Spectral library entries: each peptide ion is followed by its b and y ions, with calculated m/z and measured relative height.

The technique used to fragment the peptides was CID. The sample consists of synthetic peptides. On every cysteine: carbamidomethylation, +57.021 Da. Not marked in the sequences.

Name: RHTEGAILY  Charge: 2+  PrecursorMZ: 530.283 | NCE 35
182.081 (10) [y1]
262.632 (1) [b4^2]
294.167 (2) [b2]
295.165 (21) [y2]
326.662 (3) [b6^2]
383.204 (52) [b7^2]
408.249 (3) [y3]
439.746 (100) [b8^2]
524.258 (2) [b4]
652.316 (10) [b6]
765.400 (56) [b7]
766.398 (20) [y7]
878.484 (15) [b8]

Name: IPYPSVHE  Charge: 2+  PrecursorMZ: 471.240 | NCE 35
148.060 (1) [y1]
211.144 (11) [b2]
285.119 (8) [y2]
366.172 (25) [y6^2]
374.207 (11) [b3]
384.188 (2) [y3]
397.713 (20) [b7^2]
414.698 (100) [y7^2]
568.273 (53) [y5]
657.361 (5) [b6]
731.336 (27) [y6]
794.420 (4) [b7]
828.389 (13) [y7]

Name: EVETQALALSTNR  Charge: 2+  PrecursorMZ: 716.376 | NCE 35
229.118 (2) [b2]
289.162 (6) [y2]
358.161 (3) [b3]
390.210 (23) [y3]
423.246 (2) [y8^2]
459.209 (5) [b4]
477.242 (100) [y4]
537.799 (2) [y10^2]
587.267 (7) [b5]
590.326 (46) [y5]
602.320 (4) [y11^2]
651.854 (7) [y12^2]
658.304 (15) [b6]
661.363 (52) [y6]
771.388 (19) [b7]
774.447 (20) [y7]
842.425 (25) [b8]
845.484 (23) [y8]
955.509 (49) [b9]
973.543 (7) [y9]
1042.542 (15) [b10]
1074.590 (9) [y10]
1203.633 (4) [y11]
1257.632 (2) [b12]

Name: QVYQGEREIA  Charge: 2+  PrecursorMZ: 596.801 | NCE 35
203.139 (2) [y2]
228.134 (7) [b2]
332.182 (1) [y3]
391.198 (6) [b3]
401.706 (3) [y7^2]
483.238 (10) [y8^2]
488.283 (15) [y4]
495.736 (50) [b8^2]
519.256 (4) [b4]
532.772 (1) [y9^2]
552.278 (100) [b9^2]
576.278 (1) [b5]
617.325 (4) [y5]
674.347 (23) [y6]
705.320 (3) [b6]
802.405 (10) [y7]
861.421 (2) [b7]
965.469 (25) [y8]
990.464 (12) [b8]

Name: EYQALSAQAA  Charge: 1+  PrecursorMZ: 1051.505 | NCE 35
492.209 (3) [b4]
560.304 (2) [y6]
605.293 (10) [b5]
631.341 (5) [y7]
692.325 (8) [b6]
763.362 (18) [b7]
891.421 (36) [b8]
922.463 (1) [y9]
962.458 (100) [b9]

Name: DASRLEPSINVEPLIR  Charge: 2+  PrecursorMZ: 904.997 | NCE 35
430.204 (4) [b4]
498.340 (29) [y4]
543.289 (2) [b5]
627.382 (2) [y5]
672.331 (20) [b6]
726.451 (2) [y6]
768.449 (1) [y13^2]
811.965 (4) [y14^2]
840.494 (4) [y7]
847.483 (100) [y15^2]
856.416 (2) [b8]
953.578 (2) [y8]
969.500 (2) [b9]
1040.610 (1) [y9]
1083.543 (3) [b10]
1137.663 (50) [y10]
1182.611 (3) [b11]
1266.705 (5) [y11]
1311.654 (36) [b12]
1379.789 (8) [y12]
1521.791 (2) [b14]
1634.875 (7) [b15]

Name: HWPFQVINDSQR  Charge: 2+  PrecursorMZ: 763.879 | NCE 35
324.146 (31) [b2]
390.210 (6) [y3]
480.249 (1) [y8^2]
505.237 (1) [y4]
553.783 (1) [y9^2]
568.267 (1) [b4]
602.309 (3) [y10^2]
619.279 (2) [y5]
695.349 (34) [y11^2]
696.325 (3) [b5]
732.363 (9) [y6]
795.394 (2) [b6]
831.432 (3) [y7]
908.478 (2) [b7]
959.490 (2) [y8]
1106.559 (2) [y9]
1137.548 (5) [b9]
1203.612 (100) [y10]

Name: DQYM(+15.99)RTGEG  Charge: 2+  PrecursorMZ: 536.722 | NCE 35
244.093 (29) [b2]
262.103 (3) [y3]
333.647 (2) [y6^2]
363.151 (9) [y4]
407.156 (6) [b3]
415.179 (5) [y7^2]
434.685 (1) [b7^2]
479.208 (2) [y8^2]
499.206 (55) [b8^2]
519.252 (100) [y5]
554.192 (12) [b4]
666.288 (22) [y6]
710.293 (7) [b5]
811.340 (15) [b6]
829.351 (56) [y7]
868.362 (6) [b7]

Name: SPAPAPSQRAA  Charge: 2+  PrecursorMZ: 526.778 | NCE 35
185.092 (12) [b2]
256.129 (46) [b3]
315.172 (13) [y6^2]
317.193 (2) [y3]
350.690 (6) [y7^2]
353.182 (2) [b4]
399.217 (93) [y8^2]
424.219 (21) [b5]
434.735 (86) [y9^2]
446.735 (9) [b9^2]
482.254 (17) [b10^2]
483.262 (11) [y10^2]
532.284 (1) [y5]
629.337 (68) [y6]
700.374 (14) [y7]
797.426 (100) [y8]
868.464 (10) [y9]

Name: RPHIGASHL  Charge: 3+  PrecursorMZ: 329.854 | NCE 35
132.102 (1) [y1]
196.114 (1) [b3^2]
252.656 (4) [b4^2]
254.161 (51) [b2]
299.171 (7) [y6^2]
367.701 (100) [y7^2]
391.220 (11) [b3]
427.230 (1) [y4]
428.730 (6) [b8^2]
484.251 (14) [y5]
597.336 (2) [y6]

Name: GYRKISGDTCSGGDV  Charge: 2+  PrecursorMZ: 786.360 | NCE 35
377.193 (2) [b3]
434.188 (2) [y5]
439.230 (2) [b8^2]
489.754 (1) [b9^2]
505.288 (8) [b4]
569.769 (3) [b10^2]
594.219 (4) [y6]
598.267 (6) [y12^2]
613.285 (7) [b11^2]
618.372 (12) [b5]
641.796 (2) [b12^2]
670.307 (6) [b13^2]
676.317 (2) [y13^2]
695.266 (12) [y7]
705.404 (8) [b6]
727.820 (100) [b14^2]
757.849 (3) [y14^2]
762.426 (3) [b7]
877.453 (32) [b8]
954.347 (11) [y10]
978.500 (3) [b9]
1067.431 (2) [y11]
1138.531 (3) [b10]
1195.526 (5) [y12]
1225.563 (2) [b11]